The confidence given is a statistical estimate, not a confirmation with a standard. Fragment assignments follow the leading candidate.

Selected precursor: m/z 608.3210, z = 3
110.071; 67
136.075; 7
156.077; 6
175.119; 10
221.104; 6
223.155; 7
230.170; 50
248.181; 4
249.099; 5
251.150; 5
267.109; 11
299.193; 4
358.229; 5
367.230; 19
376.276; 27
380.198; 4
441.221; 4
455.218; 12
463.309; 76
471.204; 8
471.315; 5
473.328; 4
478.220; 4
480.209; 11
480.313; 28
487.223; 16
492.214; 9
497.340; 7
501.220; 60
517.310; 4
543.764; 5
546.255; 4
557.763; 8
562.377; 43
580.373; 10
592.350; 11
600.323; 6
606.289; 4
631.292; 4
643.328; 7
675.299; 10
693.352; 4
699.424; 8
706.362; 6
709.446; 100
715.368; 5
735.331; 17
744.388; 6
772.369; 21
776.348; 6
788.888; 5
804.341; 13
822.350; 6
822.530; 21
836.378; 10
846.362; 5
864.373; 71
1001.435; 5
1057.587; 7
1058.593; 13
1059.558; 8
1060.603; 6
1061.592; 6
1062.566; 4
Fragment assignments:
mz,ion
376.276,y1
463.309,y2
562.377,y3
709.446,y4
822.530,y5
864.373,b5
1001.435,b6
501.220,b6²⁺
557.763,b7²⁺
631.292,b8²⁺
223.155,y2-H2O²⁺
487.223,b2-H2O
846.362,b5-H2O
492.214,b6-H2O²⁺
249.099,EH-H2O internal
251.150,HI internal
267.109,EH internal
110.071,imm. H
230.170,whole tag
First choice: (tmt)-C(cam)N(deam)TEEHIFVSK(tmt)
Match confidence: 85%
Error: +4.1 ppm
Explained intensity: 62%
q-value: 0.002
Source protein: Lysosome-associated membrane glycoprotein 1 (Lamp1, P11438)
Protein positions: 327-337
Protein's organism: Mus musculus
Order taken from the database: C1-E5

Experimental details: Species listed for the study: Homo sapiens and Mus musculus. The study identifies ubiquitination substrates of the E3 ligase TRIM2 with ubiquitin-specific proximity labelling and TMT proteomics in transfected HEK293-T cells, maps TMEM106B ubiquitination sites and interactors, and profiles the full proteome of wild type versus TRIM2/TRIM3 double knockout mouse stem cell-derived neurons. Experimental condition: method: TMT isobaric labelling, high pH reversed-phase fractionation, nanoLC-MS/MS DDA; fraction: fraction 10. enzyme=trypsin. Dissociation method: HCD.